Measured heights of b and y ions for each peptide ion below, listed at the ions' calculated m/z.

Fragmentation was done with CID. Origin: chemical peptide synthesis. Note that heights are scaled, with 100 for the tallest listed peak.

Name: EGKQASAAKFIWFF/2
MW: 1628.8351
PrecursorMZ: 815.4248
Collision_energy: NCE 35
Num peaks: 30
313.155 16 y(2)
315.166 2 b(3)
443.225 6 b(4)
499.234 20 y(3)
509.769 2 b(10)(2+)
514.262 9 b(5)
515.281 2 y(8)(2+)
558.797 3 y(9)(2+)
566.311 13 b(11)(2+)
594.316 28 y(10)(2+)
601.294 8 b(6)
612.318 7 y(4)
658.345 7 y(11)(2+)
659.351 51 b(12)(2+)
672.331 12 b(7)
722.393 51 y(12)(2+)
732.885 91 b(13)(2+)
743.368 30 b(8)
750.904 34 y(13)(2+)
759.386 14 y(5)
871.463 17 b(9)
887.481 22 y(6)
958.519 22 y(7)
1018.532 15 b(10)
1029.556 16 y(8)
1116.588 31 y(9)
1131.616 100 b(11)
1187.625 18 y(10)
1315.683 12 y(11)
1317.695 31 b(12)

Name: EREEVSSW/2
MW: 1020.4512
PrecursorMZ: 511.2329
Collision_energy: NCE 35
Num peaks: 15
205.097 84 y(1)
286.151 4 b(2)
292.129 58 y(2)
365.672 2 b(6)(2+)
379.161 56 y(3)
409.188 9 b(7)(2+)
415.194 4 b(3)
446.712 4 y(7)(2+)
478.230 13 y(4)
544.236 13 b(4)
607.272 4 y(5)
643.305 91 b(5)
730.337 51 b(6)
736.315 4 y(6)
817.369 100 b(7)

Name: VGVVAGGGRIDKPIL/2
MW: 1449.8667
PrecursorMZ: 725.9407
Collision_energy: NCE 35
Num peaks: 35
245.186 2 y(2)
256.166 12 b(3)
342.239 26 y(3)
355.234 6 b(4)
377.222 3 b(9)(2+)
426.271 8 b(5)
427.777 3 y(7)(2+)
456.287 3 y(8)(2+)
470.334 18 y(4)
483.293 7 b(6)
484.798 2 y(9)(2+)
491.277 5 b(11)(2+)
513.309 8 y(10)(2+)
540.314 7 b(7)
548.827 12 y(11)(2+)
555.325 5 b(12)(2+)
585.361 8 y(5)
597.336 17 b(8)
598.362 39 y(12)(2+)
603.851 16 b(13)(2+)
647.896 15 y(13)(2+)
660.393 38 b(14)(2+)
676.406 15 y(14)(2+)
698.445 40 y(6)
753.437 6 b(9)
854.546 13 y(7)
866.521 18 b(10)
911.567 12 y(8)
968.589 16 y(9)
981.548 51 b(11)
1025.610 52 y(10)
1096.647 31 y(11)
1109.643 100 b(12)
1195.716 5 y(12)
1206.695 3 b(13)

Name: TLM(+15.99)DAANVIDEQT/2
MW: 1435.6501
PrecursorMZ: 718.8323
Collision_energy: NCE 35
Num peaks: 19
248.124 4 y(2)
362.174 2 b(3)
377.167 4 y(3)
477.201 4 b(4)
492.194 35 y(4)
548.238 18 b(5)
605.278 79 y(5)
619.276 58 b(6)
704.346 21 y(6)
733.319 13 b(7)
818.389 55 y(7)
832.387 100 b(8)
889.426 23 y(8)
945.471 84 b(9)
960.463 3 y(9)
1060.498 12 b(10)
1075.490 3 y(10)
1189.541 11 b(11)
1317.599 2 b(12)

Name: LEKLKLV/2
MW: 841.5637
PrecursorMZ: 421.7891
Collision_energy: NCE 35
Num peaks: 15
231.170 17 y(2)
242.660 7 b(4)(2+)
243.134 38 b(2)
300.726 15 y(5)(2+)
306.708 2 b(5)(2+)
359.265 10 y(3)
363.250 66 b(6)(2+)
365.247 12 y(6)(2+)
371.229 12 b(3)
472.349 23 y(4)
484.313 19 b(4)
600.444 100 y(5)
612.408 22 b(5)
725.492 26 b(6)
729.487 18 y(6)

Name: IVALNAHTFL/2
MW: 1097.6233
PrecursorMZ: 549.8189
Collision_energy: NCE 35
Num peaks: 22
213.160 20 b(2)
279.170 2 y(2)
284.197 10 b(3)
360.214 2 b(7)(2+)
380.218 2 y(3)
397.281 5 b(4)
408.224 5 y(7)(2+)
410.737 1 b(8)(2+)
443.743 8 y(8)(2+)
484.272 16 b(9)(2+)
493.277 8 y(9)(2+)
511.324 5 b(5)
517.277 6 y(4)
582.361 3 b(6)
588.314 7 y(5)
702.357 56 y(6)
719.420 6 b(7)
815.441 13 y(7)
820.468 4 b(8)
886.478 100 y(8)
967.536 10 b(9)
985.547 4 y(9)

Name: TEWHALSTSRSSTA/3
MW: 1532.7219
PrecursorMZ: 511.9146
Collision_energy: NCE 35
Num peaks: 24
231.098 11 b(2)
355.177 22 y(7)(2+)
365.167 3 y(4)
369.682 22 b(6)(2+)
398.693 8 y(8)(2+)
413.198 19 b(7)(2+)
417.177 3 b(3)
455.235 14 y(9)(2+)
463.722 19 b(8)(2+)
490.754 16 y(10)(2+)
521.268 5 y(5)
554.236 3 b(4)
559.283 3 y(11)(2+)
585.289 8 b(10)(2+)
608.300 16 y(6)
625.273 3 b(5)
652.323 100 y(12)(2+)
672.321 14 b(12)(2+)
709.348 19 y(7)
722.844 41 b(13)(2+)
738.357 8 b(6)
796.380 16 y(8)
825.389 3 b(7)
909.464 3 y(9)